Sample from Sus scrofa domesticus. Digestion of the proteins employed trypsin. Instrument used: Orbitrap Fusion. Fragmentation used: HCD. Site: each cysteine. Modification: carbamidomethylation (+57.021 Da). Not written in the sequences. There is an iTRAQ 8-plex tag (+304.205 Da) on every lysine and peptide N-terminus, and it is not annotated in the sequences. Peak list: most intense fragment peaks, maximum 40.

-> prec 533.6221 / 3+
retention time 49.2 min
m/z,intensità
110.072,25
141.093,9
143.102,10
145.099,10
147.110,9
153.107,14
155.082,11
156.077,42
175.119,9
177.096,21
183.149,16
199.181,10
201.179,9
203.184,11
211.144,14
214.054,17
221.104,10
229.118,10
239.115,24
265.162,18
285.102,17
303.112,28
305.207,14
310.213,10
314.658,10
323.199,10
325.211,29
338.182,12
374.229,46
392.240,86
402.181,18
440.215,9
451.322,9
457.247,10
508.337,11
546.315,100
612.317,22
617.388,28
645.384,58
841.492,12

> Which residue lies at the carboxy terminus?
H (histidine).

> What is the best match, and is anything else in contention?
SPGVIDNPLVM(ox)H, probability 0.99

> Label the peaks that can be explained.
immonium H at 110.072, int PG at 155.082, y1 at 156.077, int PL-CO at 183.149, int PL at 211.144, int ID at 229.118, y2-CH4SO at 239.115, y2-H2O at 285.102, y2 at 303.112, int PLV at 310.213, y3-CH4SO at 338.182, b1 at 392.240, y3 at 402.181, int IDNP at 440.215, int PLVM(ox) at 457.247, b3 at 546.315, y5 at 612.317, a4 at 617.388, b4 at 645.384